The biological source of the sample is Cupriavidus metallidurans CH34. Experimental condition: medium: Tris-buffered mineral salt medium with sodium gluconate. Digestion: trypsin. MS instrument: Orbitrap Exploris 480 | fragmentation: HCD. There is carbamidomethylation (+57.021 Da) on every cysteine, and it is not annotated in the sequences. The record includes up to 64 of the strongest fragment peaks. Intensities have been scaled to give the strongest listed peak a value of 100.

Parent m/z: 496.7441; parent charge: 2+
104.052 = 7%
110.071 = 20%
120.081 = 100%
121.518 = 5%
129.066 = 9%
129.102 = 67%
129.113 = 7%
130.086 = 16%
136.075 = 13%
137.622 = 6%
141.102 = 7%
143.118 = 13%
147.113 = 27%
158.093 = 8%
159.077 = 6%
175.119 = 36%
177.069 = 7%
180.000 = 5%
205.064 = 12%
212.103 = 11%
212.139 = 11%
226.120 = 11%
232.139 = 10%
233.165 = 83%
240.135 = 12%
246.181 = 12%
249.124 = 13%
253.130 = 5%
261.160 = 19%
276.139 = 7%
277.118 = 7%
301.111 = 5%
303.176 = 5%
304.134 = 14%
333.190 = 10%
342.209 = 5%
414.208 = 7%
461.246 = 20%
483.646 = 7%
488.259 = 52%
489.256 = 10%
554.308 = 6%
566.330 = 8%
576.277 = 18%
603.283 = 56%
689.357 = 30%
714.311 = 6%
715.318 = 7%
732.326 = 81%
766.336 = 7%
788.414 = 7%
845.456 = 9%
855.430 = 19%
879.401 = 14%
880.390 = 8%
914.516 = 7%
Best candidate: M(ox)GVLDNATR - 99%
Molecular formula: C39H69N13O15S | Monoisotopic mass: 991.4757 Da | Precursor error: -2.0 ppm | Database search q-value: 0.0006 | Protein's organism: Cupriavidus metallidurans | Measured neutral mass: 991.474 Da
Fragment ions:
y1+ 175.119
y4+ 461.246
y5+ 576.277
y6+ 689.357
y7+ 788.414
y8+ 845.456
b2+ 205.064
b3+ 304.134
y1-NH3+ 158.093
b3-CH4SO+ 240.135
a2+ 177.069
a3+ 276.139
immonium M 104.052
immonium R 129.113